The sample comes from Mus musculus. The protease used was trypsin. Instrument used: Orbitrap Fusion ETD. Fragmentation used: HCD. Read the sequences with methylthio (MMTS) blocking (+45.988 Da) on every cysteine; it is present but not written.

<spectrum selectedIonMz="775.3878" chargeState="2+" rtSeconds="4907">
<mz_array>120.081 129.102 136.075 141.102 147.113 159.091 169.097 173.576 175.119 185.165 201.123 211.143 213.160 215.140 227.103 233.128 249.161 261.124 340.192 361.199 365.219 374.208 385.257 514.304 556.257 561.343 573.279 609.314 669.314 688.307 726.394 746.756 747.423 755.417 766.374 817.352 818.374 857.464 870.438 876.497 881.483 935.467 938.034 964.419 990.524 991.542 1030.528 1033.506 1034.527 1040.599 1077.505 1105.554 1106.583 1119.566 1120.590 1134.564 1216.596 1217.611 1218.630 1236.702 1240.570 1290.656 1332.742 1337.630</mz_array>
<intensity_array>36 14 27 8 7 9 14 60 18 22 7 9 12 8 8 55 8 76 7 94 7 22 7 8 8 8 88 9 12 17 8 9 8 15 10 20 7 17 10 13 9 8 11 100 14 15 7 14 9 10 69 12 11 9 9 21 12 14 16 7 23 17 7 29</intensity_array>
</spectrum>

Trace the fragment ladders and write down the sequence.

In neutral form, the 2+ precursor at m/z 775.3878 has a mass of 1548.761 Da.

y-ion ladder, read starting at the C-terminus, from H2O plus a proton (19.018):
y1 175.119: +156.101 = R
y2 361.199: +186.080 = W
y4 573.279: +212.080 = perhaps D + P (order unknown)
y5 688.307: +115.028 = D
y6 817.352: +129.045 = E
y7 964.419: +147.067 = F
y8 1077.505: +113.086 = L/I
y9 1240.570: +163.065 = Y
y10 1337.630: +97.060 = P
Going from the last y ion to the whole peptide (MH+): 212.14 = perhaps L/I + V (order unknown)

Sequence with mass gaps: (212.14 Da)PYLFED(212.080 Da)WR. Each L may be isoleucine.

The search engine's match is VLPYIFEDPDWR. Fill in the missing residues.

The gap of 212.14 is VL, calculated 212.152.
The gap of 212.080 is PD, calculated 212.080.
Whole peptide: calculated 1548.761 Da, measured 1548.761.

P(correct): 99%
Peak identities:
964.42  y7
361.20  y2
573.28  y4
261.12  internal PY
1077.51  y8
233.13  internal PY-CO
120.08  immonium F
1337.63  y10
136.08  immonium Y
1240.57  y9
185.17  a2
374.21  internal LPY
817.35  y6
175.12  y1
688.31  y5
669.31  y10++
213.16  b2
211.14  internal LP
159.09  immonium W
556.26  y4-NH3